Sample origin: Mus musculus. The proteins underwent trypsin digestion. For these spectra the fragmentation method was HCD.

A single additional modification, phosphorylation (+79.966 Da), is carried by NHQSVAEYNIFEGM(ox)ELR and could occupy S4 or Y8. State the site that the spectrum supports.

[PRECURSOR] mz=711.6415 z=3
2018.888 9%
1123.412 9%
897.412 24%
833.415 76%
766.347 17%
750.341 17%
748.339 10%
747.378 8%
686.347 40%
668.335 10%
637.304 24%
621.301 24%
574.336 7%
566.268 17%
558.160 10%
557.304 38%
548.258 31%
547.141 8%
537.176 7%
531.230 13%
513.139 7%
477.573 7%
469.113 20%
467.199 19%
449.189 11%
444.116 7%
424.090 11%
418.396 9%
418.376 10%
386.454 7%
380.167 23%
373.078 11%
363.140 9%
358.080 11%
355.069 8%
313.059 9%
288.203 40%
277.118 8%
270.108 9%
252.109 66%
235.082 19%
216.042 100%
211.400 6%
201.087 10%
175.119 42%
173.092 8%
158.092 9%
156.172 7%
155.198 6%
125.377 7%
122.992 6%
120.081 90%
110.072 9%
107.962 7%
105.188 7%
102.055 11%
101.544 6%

Assigned site Y8: NHQSVAEY(ph)NIFEGM(ox)ELR. Putting the modification on Y8 matches b4 at 467.199, b5 at 566.268 and b6 at 637.304; putting it on S4 does not.

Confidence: 0.99
Peak labels: E immonium = 102.055; H immonium = 110.072; F immonium = 120.081; y1-NH3 = 158.092; int AE-CO = 173.092; y1 = 175.119; int AE = 201.087; Y(ph) immonium = 216.042; b2-NH3 = 235.082; b2 = 252.109; int FE = 277.118; y2 = 288.203; int EY(ph)-H2O = 355.069; int Y(ph)N = 358.080; b3-NH3 = 363.140; int EY(ph) = 373.078; b3 = 380.167; int AEY(ph) = 444.116; b4-H2O = 449.189; b4 = 467.199; b5-H2O = 548.258; y5-CH4SO = 557.304; int AEY(ph)N = 558.160; b5 = 566.268; y5 = 621.301; b6 = 637.304; y6-CH4SO = 686.347; b7-H2O = 748.339; y6 = 750.341; b7 = 766.347; y7-CH4SO = 833.415; y7 = 897.412; b9 = 1123.412